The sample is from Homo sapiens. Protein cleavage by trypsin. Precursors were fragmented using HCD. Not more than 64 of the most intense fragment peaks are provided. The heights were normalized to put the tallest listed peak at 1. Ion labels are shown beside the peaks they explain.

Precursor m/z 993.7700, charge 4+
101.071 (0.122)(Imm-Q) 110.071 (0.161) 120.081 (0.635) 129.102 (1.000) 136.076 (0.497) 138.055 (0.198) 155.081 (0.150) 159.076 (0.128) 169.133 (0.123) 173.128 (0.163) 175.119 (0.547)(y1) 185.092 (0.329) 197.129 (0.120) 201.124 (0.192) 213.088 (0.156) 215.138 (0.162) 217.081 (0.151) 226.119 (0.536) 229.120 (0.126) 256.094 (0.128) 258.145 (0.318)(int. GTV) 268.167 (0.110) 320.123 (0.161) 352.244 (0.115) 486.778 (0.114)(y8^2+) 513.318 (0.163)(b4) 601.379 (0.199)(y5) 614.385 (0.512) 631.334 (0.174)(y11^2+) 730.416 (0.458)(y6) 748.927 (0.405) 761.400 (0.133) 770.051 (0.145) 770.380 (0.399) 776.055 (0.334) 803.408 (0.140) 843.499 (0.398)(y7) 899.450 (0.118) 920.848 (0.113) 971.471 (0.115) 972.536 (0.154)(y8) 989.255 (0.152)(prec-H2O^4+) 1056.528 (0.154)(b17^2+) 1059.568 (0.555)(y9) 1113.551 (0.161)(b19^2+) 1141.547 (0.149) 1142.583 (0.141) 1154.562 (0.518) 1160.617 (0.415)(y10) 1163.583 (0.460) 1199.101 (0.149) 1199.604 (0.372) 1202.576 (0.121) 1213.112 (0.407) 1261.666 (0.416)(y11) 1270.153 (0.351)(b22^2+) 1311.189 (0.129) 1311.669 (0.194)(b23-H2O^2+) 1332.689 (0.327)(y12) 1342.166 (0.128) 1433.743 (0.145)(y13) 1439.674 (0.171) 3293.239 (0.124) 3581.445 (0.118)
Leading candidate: KRLDQVEQELN[Deamidated]ELRETEGGTVLTATTSELEAINKR
Conf.: 40%
Lower-ranked matches: KRLDQVEQ[Deamidated]ELNELRETEGGTVLTATTSELEAINKR (prob. 20%); KRLDQ[Deamidated]VEQELNELRETEGGTVLTATTSELEAINKR (prob. 15%); KRLDQVEQELNELRETEGGTVLTATTSELEAINKR at M+1 (prob. 10%)
Protein match: Structural maintenance of chromosomes protein 3 (SMC3, Q9UQE7) | Protein positions: 838-872 | Organism: Homo sapiens